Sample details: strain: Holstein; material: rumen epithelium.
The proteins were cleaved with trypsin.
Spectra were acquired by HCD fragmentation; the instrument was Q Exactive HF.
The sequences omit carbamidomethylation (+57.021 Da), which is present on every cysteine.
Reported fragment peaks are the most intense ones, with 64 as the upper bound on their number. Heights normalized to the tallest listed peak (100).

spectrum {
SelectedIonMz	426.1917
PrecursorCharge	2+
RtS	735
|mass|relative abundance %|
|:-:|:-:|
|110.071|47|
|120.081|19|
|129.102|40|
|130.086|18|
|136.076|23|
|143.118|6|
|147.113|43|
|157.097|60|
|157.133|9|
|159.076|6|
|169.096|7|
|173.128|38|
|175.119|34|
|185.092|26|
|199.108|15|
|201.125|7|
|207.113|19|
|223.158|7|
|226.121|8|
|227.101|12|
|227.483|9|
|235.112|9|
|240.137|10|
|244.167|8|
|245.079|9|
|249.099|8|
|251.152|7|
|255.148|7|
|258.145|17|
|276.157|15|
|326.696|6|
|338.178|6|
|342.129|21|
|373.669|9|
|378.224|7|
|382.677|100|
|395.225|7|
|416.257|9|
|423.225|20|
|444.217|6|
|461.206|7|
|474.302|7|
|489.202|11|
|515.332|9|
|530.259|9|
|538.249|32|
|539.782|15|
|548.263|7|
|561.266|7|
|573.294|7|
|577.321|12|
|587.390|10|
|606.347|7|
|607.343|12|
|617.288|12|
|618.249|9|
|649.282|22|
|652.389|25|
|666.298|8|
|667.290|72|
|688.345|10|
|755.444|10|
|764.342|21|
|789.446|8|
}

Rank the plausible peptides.
SPEDFEK
Posterior probability: 99%
Could also be: -

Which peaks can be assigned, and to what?
immonium F at 120.081, y1-H2O at 129.102, y1-NH3 at 130.086, y1 at 147.113, a2 at 157.097, b2 at 185.092, internal PE-CO at 199.108, internal PE at 227.101, internal ED at 245.079, y2-H2O at 258.145, y2 at 276.157, internal PED at 342.129, y6-H2O^2 at 373.669, y6^2 at 382.677, y3 at 423.225, internal PEDF at 489.202, y4 at 538.249, y5-H2O at 649.282, y5 at 667.290, y6 at 764.342

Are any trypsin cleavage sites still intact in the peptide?
No.